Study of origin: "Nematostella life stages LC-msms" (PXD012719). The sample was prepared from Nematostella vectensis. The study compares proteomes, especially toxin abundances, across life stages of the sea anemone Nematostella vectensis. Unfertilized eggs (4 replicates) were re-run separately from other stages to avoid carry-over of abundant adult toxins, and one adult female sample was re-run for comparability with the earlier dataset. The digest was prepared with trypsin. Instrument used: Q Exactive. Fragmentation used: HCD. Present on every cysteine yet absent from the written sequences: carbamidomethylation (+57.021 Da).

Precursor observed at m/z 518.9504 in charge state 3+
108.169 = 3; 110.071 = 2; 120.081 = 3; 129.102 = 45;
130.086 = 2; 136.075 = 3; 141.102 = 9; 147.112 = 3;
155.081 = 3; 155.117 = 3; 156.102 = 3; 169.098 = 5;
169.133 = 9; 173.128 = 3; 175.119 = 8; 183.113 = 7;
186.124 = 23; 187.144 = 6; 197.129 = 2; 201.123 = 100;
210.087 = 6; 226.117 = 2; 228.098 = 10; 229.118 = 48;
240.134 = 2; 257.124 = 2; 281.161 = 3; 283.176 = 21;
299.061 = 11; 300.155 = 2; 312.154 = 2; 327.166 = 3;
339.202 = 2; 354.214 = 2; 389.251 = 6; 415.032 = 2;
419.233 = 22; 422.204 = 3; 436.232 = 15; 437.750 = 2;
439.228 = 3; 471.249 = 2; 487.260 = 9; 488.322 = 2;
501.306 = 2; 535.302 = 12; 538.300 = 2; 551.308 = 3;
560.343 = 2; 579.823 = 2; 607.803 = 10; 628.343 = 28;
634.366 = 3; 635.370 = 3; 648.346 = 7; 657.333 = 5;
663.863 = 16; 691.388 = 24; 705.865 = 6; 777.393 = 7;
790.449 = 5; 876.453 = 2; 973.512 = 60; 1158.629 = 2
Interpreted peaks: y1 at 175.119, y3 at 389.251, y4 at 488.322, y5 at 648.346, y6 at 777.393, y7 at 876.453, y8 at 973.512, y8²⁺ at 487.260, y9²⁺ at 551.308, y10 at 1158.629, y10²⁺ at 579.823, y11²⁺ at 628.343, y11³⁺ at 419.233, y12²⁺ at 663.863, b2 at 229.118, b3 at 300.155, y3-H2O²⁺ at 186.124, a2 at 201.123, int. AP-CO at 141.102, int. PG at 155.081, int. AP at 169.098, int. PV-CO at 169.133, int. PV at 197.129, int. APG at 226.117, int. PGK at 283.176, int. IAPG at 339.202, int. APGK at 354.214
Potential peptides:
1. DIAPGKPVECVITR, 0.99
Modified residues: only the fixed ones
Mass error: +3.7 ppm
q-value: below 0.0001
Species: Nematostella vectensis
Observed mass: 1553.829 Da
Order taken from the database: D1-I2, I12-T13